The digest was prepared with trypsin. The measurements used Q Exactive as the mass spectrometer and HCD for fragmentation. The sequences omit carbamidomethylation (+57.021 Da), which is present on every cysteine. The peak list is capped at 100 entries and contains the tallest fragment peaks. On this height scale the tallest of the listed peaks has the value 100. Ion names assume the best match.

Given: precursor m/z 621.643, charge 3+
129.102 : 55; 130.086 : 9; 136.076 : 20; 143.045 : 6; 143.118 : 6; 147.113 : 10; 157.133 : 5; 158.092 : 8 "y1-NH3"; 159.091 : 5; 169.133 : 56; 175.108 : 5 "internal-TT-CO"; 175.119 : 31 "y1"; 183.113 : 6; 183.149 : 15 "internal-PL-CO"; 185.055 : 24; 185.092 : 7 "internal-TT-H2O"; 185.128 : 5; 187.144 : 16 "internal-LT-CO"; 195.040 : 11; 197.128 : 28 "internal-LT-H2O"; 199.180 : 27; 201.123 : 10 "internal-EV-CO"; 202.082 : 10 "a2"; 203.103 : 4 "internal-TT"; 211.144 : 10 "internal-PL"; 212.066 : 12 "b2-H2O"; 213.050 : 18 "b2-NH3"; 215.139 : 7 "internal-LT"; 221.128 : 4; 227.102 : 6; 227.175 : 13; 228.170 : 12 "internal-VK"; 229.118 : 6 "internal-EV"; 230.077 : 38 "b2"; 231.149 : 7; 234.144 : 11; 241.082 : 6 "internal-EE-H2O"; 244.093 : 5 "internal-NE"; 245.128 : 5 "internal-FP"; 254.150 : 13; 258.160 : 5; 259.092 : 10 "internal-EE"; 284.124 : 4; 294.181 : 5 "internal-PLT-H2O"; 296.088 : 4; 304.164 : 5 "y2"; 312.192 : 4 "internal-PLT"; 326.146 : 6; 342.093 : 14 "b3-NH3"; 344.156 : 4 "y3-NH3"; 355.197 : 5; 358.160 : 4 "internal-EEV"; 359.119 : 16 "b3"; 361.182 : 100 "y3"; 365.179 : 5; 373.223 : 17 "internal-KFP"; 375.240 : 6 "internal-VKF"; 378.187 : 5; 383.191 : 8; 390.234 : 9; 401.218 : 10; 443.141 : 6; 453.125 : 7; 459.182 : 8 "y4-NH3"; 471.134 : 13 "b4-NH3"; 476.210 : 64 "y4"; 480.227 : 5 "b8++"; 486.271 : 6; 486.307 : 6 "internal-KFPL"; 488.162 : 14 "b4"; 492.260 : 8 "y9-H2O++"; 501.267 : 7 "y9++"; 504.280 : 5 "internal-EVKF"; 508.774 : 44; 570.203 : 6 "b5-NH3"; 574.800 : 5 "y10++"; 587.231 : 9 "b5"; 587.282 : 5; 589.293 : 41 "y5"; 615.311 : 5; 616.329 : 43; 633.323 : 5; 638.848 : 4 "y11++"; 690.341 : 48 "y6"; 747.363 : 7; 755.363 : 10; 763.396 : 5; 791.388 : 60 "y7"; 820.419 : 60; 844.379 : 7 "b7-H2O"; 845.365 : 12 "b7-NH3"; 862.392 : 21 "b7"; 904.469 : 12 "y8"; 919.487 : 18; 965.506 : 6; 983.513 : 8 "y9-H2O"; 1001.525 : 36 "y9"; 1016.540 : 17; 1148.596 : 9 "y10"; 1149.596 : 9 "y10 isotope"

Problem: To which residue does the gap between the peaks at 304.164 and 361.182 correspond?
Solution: Subtraction gives 57.018, which matches the residue mass of glycine (G) (57.021).

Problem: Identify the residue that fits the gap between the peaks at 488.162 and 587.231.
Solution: They sit 99.069 apart, and that matches valine (V) (residue mass 99.068).

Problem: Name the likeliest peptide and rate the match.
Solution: DNEEVKFPLTTLDGER
Assignment confidence: 0.99

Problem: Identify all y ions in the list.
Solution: y1, y2, y3, y4, y5, y6, y7, y8, y9, y10 and y11.